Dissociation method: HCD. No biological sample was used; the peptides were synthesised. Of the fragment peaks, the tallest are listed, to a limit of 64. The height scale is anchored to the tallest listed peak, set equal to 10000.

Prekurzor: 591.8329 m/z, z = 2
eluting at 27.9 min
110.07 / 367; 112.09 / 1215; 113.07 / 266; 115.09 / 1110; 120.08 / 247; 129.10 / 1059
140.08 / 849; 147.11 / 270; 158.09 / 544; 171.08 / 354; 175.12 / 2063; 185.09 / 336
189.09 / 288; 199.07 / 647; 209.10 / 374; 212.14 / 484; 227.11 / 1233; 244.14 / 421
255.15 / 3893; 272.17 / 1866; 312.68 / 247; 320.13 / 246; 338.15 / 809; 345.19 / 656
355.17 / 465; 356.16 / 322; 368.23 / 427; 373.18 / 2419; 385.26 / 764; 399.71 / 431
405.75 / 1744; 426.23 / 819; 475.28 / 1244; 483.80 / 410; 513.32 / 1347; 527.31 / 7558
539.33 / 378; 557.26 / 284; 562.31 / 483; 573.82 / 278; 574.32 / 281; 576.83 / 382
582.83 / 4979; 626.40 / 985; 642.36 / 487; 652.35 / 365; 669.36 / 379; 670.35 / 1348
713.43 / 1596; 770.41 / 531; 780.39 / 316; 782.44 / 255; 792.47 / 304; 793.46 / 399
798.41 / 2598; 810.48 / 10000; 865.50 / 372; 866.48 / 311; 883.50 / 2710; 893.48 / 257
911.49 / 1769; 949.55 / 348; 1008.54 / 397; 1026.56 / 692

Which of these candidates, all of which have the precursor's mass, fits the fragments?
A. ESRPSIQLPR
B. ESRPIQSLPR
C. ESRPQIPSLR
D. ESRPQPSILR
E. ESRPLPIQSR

Candidate A. Tally of matched b and y ions: 17 for A, 13 for B, 8 for C, 8 for D and 9 for E.

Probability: 99%
Peak identities: 112.09 R-NH3 immonium | 158.09 y1-NH3 | 175.12 y1 | 185.09 int. PS | 189.09 a2 | 199.07 b2-H2O | 244.14 int. SR | 255.15 y2-NH3 | 272.17 y2 | 345.19 a3 | 355.17 b3-H2O | 356.16 b3-NH3 | 368.23 y3-NH3 | 373.18 b3 | 385.26 y3 | 399.71 b7++ | 405.75 y7++ | 426.23 int. PSIQ | 475.28 y8-NH3++ | 483.80 y8++ | 513.32 y4 | 527.31 y9++ | 557.26 b5 | 582.83 prec-H2O++ | 626.40 y5 | 642.36 a6 | 652.35 b6-H2O | 670.35 b6 | 713.43 y6 | 770.41 a7 | 792.47 y7-H2O | 793.46 y7-NH3 | 798.41 b7 | 810.48 y7 | 883.50 a8 | 893.48 b8-H2O | 911.49 b8 | 1008.54 b9